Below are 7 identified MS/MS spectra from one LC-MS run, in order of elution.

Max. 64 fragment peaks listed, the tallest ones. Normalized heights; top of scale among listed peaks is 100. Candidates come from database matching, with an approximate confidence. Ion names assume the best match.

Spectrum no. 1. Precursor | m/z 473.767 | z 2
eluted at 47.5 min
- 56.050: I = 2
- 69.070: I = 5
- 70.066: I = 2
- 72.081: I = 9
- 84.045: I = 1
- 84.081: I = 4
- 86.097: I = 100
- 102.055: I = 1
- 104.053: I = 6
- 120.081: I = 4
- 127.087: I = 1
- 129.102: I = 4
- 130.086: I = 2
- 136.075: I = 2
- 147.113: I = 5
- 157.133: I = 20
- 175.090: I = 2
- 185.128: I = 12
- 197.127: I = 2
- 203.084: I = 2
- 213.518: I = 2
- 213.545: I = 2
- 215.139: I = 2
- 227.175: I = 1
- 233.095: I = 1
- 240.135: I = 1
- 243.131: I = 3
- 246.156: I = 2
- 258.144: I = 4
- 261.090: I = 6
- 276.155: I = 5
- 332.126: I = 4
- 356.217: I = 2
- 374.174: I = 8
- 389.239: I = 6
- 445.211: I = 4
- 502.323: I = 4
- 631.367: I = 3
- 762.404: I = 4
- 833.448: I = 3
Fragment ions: 84.045 = imm E-H2O, 84.081 = imm K-NH3, 86.097 = imm L/I, 102.055 = imm E, 104.053 = imm M, 129.102 = y1-H2O, 130.086 = y1-NH3, 147.113 = y1, 157.133 = a2, 175.090 = internal AM-CO, 185.128 = b2, 203.084 = internal AM, 215.139 = internal EL-CO, 227.175 = internal LL, 233.095 = internal ME-CO, 243.131 = internal EL, 258.144 = y2-H2O, 261.090 = internal ME, 276.155 = y2, 332.126 = internal AME, 356.217 = internal ELL, 374.174 = internal MEL, 389.239 = y3, 445.211 = b4, 502.323 = y4, 631.367 = y5, 762.404 = y6, 833.448 = y7
Peptide: IAMELLEK
Conf.: 99%
Other possibilities: n/a

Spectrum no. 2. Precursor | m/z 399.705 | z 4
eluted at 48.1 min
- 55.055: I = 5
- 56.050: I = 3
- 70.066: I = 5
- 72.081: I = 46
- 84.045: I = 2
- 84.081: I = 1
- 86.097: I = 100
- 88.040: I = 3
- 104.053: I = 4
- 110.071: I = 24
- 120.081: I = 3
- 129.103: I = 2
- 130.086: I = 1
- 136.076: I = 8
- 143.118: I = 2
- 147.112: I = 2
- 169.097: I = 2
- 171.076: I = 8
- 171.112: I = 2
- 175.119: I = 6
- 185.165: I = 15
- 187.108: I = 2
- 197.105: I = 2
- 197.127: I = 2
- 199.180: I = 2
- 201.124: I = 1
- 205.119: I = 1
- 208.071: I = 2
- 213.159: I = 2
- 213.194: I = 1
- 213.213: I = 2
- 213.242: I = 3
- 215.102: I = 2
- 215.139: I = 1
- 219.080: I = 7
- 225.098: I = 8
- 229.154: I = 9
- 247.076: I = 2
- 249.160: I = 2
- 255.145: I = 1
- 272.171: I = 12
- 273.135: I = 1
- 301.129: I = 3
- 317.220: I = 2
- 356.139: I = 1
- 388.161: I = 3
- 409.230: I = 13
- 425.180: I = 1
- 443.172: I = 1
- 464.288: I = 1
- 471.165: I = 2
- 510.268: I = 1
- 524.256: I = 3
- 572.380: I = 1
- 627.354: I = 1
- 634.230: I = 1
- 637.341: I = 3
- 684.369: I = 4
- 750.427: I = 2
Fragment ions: 70.066 = imm P, 72.081 = imm V, 86.097 = imm L/I, 88.040 = imm D, 104.053 = imm M, 110.071 = imm H, 136.076 = imm Y, 175.119 = y1, 185.165 = a2, 187.108 = internal VD-CO, 197.105 = internal SH-CO, 205.119 = y3^2, 213.159 = b2, 215.102 = internal VD, 219.080 = internal MS, 225.098 = internal SH, 247.076 = internal DM, 255.145 = y2-NH3, 272.171 = y2, 273.135 = internal HY-CO, 301.129 = internal HY, 356.139 = internal MSH, 388.161 = internal SHY, 409.230 = y3, 471.165 = internal DMSH, 524.256 = y4, 637.341 = y5, 750.427 = y6
Peptide: LVDMSHYLLDHPR
Conf.: 99%
Other possibilities: n/a

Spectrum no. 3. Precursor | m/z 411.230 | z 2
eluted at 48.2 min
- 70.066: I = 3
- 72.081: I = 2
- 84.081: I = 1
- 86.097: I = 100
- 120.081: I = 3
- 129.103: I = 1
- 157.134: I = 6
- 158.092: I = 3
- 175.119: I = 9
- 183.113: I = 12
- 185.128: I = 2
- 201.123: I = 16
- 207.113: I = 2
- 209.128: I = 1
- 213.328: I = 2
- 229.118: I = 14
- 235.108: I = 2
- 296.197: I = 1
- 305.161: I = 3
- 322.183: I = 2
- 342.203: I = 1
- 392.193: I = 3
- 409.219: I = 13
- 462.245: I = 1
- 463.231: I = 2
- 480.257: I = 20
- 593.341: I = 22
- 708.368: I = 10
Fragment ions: 86.097 = imm L/I, 120.081 = imm F, 157.134 = internal LA-CO, 158.092 = y1-NH3, 175.119 = y1, 185.128 = internal LA, 201.123 = a2, 207.113 = internal SF-CO, 229.118 = b2, 235.108 = internal SF, 305.161 = y2-NH3, 342.203 = b3, 392.193 = y3-NH3, 409.219 = y3, 462.245 = y4-H2O, 463.231 = y4-NH3, 480.257 = y4, 593.341 = y5, 708.368 = y6
Peptide: LDLASFR
Conf.: 99%
Other possibilities: n/a

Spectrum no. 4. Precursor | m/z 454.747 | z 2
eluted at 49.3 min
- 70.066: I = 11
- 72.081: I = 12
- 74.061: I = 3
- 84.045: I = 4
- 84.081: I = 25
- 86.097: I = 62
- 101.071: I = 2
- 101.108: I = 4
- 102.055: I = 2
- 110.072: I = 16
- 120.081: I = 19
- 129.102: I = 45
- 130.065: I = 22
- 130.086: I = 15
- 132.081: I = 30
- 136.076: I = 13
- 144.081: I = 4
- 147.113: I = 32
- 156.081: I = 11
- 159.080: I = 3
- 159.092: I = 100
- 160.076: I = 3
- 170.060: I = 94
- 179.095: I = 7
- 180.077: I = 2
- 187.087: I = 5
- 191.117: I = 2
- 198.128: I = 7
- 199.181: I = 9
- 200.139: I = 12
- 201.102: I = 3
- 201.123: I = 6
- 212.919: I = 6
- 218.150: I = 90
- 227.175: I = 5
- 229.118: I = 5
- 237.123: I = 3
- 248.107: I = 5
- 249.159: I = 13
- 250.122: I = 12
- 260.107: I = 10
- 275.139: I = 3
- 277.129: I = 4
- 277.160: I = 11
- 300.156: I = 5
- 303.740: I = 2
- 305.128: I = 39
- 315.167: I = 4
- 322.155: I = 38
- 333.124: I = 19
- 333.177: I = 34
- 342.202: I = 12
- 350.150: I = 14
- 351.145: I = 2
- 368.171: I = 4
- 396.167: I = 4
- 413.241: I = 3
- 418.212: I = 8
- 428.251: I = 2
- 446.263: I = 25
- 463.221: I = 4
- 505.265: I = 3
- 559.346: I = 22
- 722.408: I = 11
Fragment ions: 84.081 = imm K-NH3, 86.097 = imm L/I, 101.108 = imm K, 129.102 = y1-H2O, 130.086 = y1-NH3, 136.076 = imm Y, 147.113 = y1, 159.092 = imm W, 199.181 = internal II-CO, 200.139 = y2-H2O, 201.123 = y2-NH3, 218.150 = y2, 227.175 = internal II, 229.118 = internal ID, 300.156 = internal IDA, 315.167 = y3-H2O, 322.155 = a2, 333.177 = y3, 342.202 = internal IID, 350.150 = b2, 413.241 = internal IIDA, 428.251 = y4-H2O, 446.263 = y4, 505.265 = internal YIID, 559.346 = y5, 722.408 = y6
Peptide: WYIIDAK
Conf.: 99%
Other possibilities: n/a

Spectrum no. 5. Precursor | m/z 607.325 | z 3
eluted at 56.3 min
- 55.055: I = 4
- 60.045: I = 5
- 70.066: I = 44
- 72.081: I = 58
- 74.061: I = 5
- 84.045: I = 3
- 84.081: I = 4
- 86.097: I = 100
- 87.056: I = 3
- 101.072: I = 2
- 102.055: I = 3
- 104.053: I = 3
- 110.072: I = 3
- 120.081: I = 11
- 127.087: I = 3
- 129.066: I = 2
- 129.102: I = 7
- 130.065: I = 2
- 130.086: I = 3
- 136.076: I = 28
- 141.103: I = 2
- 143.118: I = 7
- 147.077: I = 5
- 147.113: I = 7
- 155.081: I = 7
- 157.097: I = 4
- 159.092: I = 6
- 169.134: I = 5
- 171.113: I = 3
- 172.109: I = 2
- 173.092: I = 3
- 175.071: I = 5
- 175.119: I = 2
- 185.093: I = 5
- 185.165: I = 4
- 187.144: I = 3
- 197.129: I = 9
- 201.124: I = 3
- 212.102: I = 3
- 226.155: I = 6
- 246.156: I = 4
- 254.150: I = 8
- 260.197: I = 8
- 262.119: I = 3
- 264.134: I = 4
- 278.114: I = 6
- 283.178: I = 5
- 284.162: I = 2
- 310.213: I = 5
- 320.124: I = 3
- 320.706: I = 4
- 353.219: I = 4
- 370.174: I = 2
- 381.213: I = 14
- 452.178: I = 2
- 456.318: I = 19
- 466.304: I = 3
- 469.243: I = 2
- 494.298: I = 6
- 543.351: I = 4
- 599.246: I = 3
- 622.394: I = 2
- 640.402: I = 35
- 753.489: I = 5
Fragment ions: 60.045 = a1, 70.066 = imm P, 72.081 = imm V, 74.061 = y1^2, 84.081 = imm K-NH3, 86.097 = imm L/I, 87.056 = imm N, 101.072 = internal AG-CO, 120.081 = imm F, 127.087 = internal GP-CO, 129.066 = internal AG, 129.102 = y1-H2O, 130.086 = y1-NH3, 136.076 = imm Y, 147.077 = a2, 147.113 = y1, 155.081 = internal GP, 157.097 = internal GV, 169.134 = internal PV-CO, 175.071 = b2, 185.093 = internal PS, 197.129 = internal PV, 212.102 = internal GPG, 254.150 = internal PGV, 260.197 = y2, 262.119 = internal NF, 278.114 = internal YN, 284.162 = internal SPV, 310.213 = internal VLP, 320.124 = b3-H2O, 320.706 = y6^2, 381.213 = internal PSPV, 452.178 = b4, 456.318 = y4, 494.298 = internal PSPVI, 543.351 = y5, 599.246 = b5, 622.394 = y6-H2O, 640.402 = y6, 753.489 = y7
Peptide: SSYNFSAGPGVLPSPVIK
Conf.: 99%
Other possibilities: n/a

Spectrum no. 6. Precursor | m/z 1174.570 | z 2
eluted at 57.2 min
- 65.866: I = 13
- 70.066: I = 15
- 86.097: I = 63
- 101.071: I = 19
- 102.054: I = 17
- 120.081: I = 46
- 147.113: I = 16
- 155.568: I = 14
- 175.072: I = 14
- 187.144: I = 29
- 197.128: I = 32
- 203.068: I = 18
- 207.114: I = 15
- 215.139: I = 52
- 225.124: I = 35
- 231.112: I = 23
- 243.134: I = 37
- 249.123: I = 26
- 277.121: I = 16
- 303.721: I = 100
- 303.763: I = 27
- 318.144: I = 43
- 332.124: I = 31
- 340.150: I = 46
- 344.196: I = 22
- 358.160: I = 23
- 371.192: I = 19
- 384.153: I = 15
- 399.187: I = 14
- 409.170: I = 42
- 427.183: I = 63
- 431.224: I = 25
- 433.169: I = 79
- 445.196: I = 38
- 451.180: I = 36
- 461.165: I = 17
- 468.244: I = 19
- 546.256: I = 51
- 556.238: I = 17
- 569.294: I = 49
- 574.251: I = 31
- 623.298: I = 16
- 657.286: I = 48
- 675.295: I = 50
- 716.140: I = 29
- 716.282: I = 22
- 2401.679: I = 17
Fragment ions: 70.066 = imm P, 86.097 = imm L/I, 101.071 = imm Q, 102.054 = a1, 120.081 = imm F, 147.113 = y1, 175.072 = internal DS-CO, 203.068 = internal DS, 215.139 = a2, 225.124 = b2-H2O, 231.112 = internal FT-H2O, 243.134 = b2, 249.123 = internal FT, 340.150 = b3-H2O, 358.160 = b3, 384.153 = internal PGND, 427.183 = b4-H2O, 445.196 = b4, 451.180 = internal DSFT, 468.244 = y4, 569.294 = y5, 574.251 = b5-H2O, 675.295 = b6-H2O
Peptide: EIDSFTIQPGNDVYTVTGTYK
Conf.: 90%
Other possibilities: n/a

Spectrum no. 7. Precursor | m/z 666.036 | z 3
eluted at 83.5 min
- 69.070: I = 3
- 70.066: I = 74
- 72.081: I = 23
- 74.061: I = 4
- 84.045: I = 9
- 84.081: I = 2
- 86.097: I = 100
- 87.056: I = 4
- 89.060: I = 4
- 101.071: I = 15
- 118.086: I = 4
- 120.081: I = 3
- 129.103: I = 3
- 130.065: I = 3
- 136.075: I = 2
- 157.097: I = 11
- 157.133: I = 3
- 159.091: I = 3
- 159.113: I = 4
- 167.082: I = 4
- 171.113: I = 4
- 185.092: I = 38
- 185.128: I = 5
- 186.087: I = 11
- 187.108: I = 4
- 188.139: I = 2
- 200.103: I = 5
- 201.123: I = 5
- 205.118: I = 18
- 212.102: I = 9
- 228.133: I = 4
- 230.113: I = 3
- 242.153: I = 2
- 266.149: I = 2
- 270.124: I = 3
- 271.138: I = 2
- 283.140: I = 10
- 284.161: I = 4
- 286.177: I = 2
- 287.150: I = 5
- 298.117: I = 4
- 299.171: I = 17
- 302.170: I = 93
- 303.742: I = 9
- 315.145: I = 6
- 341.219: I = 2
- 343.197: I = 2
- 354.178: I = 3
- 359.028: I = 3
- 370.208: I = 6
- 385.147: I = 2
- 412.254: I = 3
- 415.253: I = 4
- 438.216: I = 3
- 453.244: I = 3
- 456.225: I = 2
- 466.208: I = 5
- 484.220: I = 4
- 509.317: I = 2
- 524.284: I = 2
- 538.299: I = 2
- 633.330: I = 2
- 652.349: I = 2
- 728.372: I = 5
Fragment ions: 70.066 = imm P, 72.081 = imm V, 74.061 = imm T, 84.045 = imm Q-NH3, 86.097 = imm L/I, 87.056 = imm N, 101.071 = a1, 118.086 = y1, 157.097 = internal PS-CO, 157.133 = internal LA-CO, 159.091 = imm W, 167.082 = internal PS-H2O, 171.113 = internal LG, 185.092 = internal PS, 185.128 = internal LA, 186.087 = internal GQ, 187.108 = y2-H2O, 200.103 = internal AQ, 205.118 = y2, 212.102 = internal QT-H2O, 228.133 = internal LN, 230.113 = internal QT, 271.138 = internal AAQ, 284.161 = y3-H2O, 286.177 = internal TAL, 287.150 = a2, 298.117 = b2-NH3, 299.171 = internal NLA, 302.170 = y3, 315.145 = b2, 341.219 = internal LNL, 343.197 = internal TALG, 370.208 = internal NLAA, 385.147 = b3-NH3, 412.254 = internal LNLA, 415.253 = y4, 484.220 = b4-NH3, 728.372 = b6
Peptide: QWSVLNLAAQTALGQIPSV
Conf.: 90%
Other possibilities: n/a

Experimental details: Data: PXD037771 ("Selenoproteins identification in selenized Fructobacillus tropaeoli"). Organism: Fructobacillus tropaeoli. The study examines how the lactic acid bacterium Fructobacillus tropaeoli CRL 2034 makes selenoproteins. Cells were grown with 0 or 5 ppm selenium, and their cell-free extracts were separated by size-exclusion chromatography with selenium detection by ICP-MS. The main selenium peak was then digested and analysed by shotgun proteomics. Experimental condition: strain: CRL 2034; material: cell-free extract; medium: MRSf; time: 24 h growth; extract: size-exclusion chromatography selenium peak fraction, trypsin digest. Protein digestion was performed with trypsin. The spectra come from Q Exactive HF, and fragmentation was by HCD.